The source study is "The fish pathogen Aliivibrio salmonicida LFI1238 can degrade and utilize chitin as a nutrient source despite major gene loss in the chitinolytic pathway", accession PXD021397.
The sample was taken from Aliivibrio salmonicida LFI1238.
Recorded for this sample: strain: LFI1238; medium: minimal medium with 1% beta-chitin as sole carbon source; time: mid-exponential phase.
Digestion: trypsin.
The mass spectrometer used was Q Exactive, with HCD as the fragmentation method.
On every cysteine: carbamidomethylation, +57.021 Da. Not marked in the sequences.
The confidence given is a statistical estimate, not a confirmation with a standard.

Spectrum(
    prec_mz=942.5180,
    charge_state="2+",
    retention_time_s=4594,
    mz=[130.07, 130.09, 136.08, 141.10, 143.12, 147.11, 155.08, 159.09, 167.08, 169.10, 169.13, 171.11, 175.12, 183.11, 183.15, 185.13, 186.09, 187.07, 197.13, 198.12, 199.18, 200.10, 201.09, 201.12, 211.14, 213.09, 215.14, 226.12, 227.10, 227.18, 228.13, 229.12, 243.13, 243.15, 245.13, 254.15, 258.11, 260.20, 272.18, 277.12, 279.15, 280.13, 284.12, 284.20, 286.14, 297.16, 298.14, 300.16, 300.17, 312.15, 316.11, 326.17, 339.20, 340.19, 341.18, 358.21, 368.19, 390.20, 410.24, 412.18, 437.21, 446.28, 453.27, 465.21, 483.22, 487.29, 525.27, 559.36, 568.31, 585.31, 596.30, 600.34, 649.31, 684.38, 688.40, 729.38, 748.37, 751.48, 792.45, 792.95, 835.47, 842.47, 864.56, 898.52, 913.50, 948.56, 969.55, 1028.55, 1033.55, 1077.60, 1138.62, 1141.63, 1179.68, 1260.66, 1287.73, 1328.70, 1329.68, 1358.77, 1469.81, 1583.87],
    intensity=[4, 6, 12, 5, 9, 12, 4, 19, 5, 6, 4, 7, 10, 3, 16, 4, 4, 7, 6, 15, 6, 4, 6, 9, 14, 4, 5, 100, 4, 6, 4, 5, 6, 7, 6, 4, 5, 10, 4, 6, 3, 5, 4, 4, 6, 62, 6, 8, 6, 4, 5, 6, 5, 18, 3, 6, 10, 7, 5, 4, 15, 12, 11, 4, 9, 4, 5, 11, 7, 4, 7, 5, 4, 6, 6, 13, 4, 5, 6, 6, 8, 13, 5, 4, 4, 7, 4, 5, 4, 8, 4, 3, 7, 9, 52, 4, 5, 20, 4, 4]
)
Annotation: 147.11: y_1 +K, 260.20: y_2 +L, 446.28: y_3 +W, 559.36: y_4 +L, 688.40: y_5 +E, 835.47: y_6 +F, 948.56: y_7 +L, 1077.60: y_8 +E, 1287.73: y_10 +PI, 1358.77: y_11 +A, 1583.87: y_13 +PQ, 792.45: y_13^2+, 187.07: b_2 +AD, 300.16: b_3 +L, 525.27: b_5 +PQ, 596.30: b_6 +A, 130.09: y_1-NH3, 1469.81: y_12-NH3, 568.31: a_6, 297.16: internal-PQA, 326.17: internal-DLP, 339.20: internal-LPQ, 340.19: internal-PIE, 390.20: internal-ELF, 410.24: internal-LPQA, 453.27: internal-PIEL, 600.34: internal-PIELF, 729.38: internal-PIELFE, 159.09: Imm-W, 792.95: y_13^2+ isotope
Rank 1: ADLPQAPIELFELWLK at M+1 (0.90)
Modifications: none
Elemental formula: C91H139N19O24
Intensity explained: 41%
Bonds covered: 12 of 15
Order taken from the database: A1-D2, P4-Q5, P7-I8